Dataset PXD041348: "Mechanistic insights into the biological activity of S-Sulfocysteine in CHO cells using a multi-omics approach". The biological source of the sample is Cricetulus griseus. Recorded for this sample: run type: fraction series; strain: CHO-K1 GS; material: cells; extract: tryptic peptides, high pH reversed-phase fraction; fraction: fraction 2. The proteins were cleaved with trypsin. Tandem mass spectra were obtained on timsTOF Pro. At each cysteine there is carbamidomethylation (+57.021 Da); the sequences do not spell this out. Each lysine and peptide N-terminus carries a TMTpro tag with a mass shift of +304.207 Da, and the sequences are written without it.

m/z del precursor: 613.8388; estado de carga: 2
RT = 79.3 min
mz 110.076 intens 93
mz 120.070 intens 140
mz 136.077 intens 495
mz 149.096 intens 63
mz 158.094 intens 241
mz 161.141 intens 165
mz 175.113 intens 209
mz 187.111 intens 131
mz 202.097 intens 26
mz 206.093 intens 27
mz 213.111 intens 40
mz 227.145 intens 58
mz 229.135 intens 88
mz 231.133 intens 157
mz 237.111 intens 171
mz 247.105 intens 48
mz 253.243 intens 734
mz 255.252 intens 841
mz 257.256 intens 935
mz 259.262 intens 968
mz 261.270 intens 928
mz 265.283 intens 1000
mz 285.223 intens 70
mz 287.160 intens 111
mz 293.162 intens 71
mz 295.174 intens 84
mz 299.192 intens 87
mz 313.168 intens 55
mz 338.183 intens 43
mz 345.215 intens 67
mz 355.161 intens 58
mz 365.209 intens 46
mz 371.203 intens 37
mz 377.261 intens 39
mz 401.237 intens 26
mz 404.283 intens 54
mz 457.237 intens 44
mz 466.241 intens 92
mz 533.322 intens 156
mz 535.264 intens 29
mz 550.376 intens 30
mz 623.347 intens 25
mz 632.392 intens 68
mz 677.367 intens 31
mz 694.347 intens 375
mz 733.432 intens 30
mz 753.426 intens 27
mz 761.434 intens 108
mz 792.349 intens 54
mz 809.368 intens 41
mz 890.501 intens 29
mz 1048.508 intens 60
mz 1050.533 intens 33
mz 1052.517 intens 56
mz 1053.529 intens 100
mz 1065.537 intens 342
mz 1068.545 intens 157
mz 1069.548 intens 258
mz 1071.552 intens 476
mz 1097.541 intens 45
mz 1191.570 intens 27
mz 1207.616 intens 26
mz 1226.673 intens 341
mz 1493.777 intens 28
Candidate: LDVEQYR
Confidence: highly likely
Monoisotopic mass: 1225.6627 Da
Matched intensity: 18%
Source protein: Glycerol-3-phosphate dehydrogenase (Gpd2, G3HT22)
Location: 129-135
Order not fixed by the main ion series: Y6-R7
Fragment annotation:
338.183	y2
466.241	y3
694.347	y5
809.368	y6
533.322	b2
632.392	b3
761.434	b4
158.094	y1-NH3
792.349	y6-NH3
1226.673	precursor
136.077	imm Y